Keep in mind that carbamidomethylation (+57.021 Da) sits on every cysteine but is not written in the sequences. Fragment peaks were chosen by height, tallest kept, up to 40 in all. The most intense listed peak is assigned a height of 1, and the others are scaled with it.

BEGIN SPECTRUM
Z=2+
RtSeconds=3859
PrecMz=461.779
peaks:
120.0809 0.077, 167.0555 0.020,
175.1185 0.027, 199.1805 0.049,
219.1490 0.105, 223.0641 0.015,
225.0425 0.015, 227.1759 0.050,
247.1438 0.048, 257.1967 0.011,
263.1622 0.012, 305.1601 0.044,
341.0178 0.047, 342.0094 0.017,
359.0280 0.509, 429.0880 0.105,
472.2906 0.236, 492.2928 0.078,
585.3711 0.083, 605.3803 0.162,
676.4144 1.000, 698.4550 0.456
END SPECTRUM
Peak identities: 175.12 -> y1, 492.29 -> y4, 605.38 -> y5, 676.41 -> y6, 247.14 -> b2, 305.16 -> y2-NH3, 219.15 -> a2, 120.08 -> immonium F
Interpretation: FVAIGLFR (99%)
Molecular formula: C46H71N11O9; Monoisotopic mass: 921.5436 Da; Matched intensity: 49%; Bond coverage: 4 of 7; Measured neutral mass: 921.543 Da

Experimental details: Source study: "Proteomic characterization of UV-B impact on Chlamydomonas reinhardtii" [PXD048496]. The biological material was derived from Chlamydomonas reinhardtii. Sample conditions: material: cells, membrane-enriched pellet; treatment: UV-B; time: 16 h; medium: High Salt Medium. The protease used was trypsin. Tandem mass spectra were obtained on Q Exactive HF.